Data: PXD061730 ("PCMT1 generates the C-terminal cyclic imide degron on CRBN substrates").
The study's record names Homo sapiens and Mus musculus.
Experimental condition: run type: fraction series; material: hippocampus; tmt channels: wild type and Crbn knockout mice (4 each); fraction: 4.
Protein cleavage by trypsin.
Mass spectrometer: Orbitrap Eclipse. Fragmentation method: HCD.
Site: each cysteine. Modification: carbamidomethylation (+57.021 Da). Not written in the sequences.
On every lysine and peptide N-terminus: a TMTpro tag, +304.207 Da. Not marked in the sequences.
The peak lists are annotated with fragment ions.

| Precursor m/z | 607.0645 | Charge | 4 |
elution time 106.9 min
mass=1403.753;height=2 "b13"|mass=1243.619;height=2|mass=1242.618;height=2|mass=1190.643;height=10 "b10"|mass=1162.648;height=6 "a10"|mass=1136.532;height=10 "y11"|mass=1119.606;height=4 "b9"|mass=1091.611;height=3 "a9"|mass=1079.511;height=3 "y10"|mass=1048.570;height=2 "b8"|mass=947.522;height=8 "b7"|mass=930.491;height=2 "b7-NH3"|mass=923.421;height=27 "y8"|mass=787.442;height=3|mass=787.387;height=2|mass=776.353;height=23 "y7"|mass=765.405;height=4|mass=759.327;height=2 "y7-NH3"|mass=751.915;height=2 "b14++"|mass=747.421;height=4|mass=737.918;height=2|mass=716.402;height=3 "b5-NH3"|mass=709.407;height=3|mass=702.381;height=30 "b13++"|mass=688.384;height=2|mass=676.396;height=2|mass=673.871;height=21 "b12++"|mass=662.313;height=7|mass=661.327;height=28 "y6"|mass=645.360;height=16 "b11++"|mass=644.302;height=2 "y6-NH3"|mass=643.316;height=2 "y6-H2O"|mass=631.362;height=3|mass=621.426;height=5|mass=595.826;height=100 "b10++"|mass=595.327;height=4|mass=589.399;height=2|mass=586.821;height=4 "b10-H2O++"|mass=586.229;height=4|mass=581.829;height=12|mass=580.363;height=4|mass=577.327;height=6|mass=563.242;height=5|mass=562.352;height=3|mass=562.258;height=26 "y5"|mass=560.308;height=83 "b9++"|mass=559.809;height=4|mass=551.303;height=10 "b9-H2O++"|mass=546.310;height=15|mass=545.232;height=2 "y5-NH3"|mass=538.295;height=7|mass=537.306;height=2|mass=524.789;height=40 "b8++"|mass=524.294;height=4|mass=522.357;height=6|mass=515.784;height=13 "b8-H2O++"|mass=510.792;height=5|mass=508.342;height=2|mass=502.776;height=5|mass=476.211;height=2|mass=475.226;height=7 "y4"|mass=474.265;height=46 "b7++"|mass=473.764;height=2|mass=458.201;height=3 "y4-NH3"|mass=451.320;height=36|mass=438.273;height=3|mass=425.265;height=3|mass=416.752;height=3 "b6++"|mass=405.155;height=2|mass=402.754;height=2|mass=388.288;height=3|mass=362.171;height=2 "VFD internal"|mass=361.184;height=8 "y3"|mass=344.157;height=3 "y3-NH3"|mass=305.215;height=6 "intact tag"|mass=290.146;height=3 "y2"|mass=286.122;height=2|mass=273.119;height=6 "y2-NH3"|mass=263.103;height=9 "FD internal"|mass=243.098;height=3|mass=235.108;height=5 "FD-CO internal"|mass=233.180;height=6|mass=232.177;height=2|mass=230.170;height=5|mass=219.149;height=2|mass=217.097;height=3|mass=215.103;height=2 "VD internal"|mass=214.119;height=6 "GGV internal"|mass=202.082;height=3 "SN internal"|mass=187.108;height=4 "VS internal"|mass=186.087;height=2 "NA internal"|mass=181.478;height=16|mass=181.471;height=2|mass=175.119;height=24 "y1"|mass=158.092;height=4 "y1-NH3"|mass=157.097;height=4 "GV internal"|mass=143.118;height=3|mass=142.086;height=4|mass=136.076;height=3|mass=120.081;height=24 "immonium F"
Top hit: RGTGGVDTAAVGGVFDVSNADR
How sure: firm, 99%
Alternative assignments: none found
Molecular formula: C95[13C]7H166N30[15N]2O36; Explained intensity: 74%; Bonds covered: 16 of 21; Precursor neutral mass: 2424.229 Da; Order not fixed by the main ion series: R1-V6